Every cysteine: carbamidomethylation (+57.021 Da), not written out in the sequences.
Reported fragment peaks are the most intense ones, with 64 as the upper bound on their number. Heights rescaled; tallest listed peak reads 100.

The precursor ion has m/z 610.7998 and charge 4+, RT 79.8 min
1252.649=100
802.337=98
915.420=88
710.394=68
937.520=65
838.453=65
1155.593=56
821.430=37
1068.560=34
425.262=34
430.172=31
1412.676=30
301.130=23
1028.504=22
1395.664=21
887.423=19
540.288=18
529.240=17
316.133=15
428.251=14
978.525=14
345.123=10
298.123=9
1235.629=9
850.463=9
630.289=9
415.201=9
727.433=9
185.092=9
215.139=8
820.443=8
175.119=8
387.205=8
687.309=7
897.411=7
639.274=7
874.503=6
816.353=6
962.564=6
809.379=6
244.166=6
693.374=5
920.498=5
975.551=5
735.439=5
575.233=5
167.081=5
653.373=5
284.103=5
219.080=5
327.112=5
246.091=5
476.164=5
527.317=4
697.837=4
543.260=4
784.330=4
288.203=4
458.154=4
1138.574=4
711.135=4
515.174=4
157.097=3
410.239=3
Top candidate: YHEVTGDIICPSMVQGIDHIR, probability 99%
Theoretical neutral mass: 2439.1675 Da; Intensity explained: 86%; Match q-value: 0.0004; Cleavage: one end was not made by the enzyme; Order not shown by the fragments: Y1-H2
Annotation:
int PS-CO	157.097
int PS-H2O	167.081
y1	175.119
int PS	185.092
int SM	219.080
y2	288.203
int PSM-H2O	298.123
b2	301.130
int PSM	316.133
int CPS-H2O	327.112
int CPS	345.123
int IIC	387.205
int PSMV	415.201
y3	425.262
b3	430.172
int CPSM	476.164
b4	529.240
y4	540.288
int PSMVQ	543.260
b5	630.289
y5	653.373
b6	687.309
y6-NH3	693.374
y12-H2O²⁺	697.837
y6	710.394
b7-H2O	784.330
b7	802.337
y7-H2O	820.443
y7-NH3	821.430
y7	838.453
a8	887.423
b8-H2O	897.411
b8	915.420
y8-NH3	920.498
y8	937.520
b9	1028.504
y9	1068.560
y10-NH3	1138.574
y10	1155.593
y11-NH3	1235.629
y11	1252.649
y12	1412.676

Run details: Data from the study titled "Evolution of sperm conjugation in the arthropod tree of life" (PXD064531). Conditions of this sample: organism: Cuerna striata; material: spermatostyles (pooled from several males); extract: SDS-PAGE gel slice, in-gel tryptic digest; fraction: gel slice 3. Digestion of the proteins employed trypsin. Spectrometer: Orbitrap Fusion Lumos.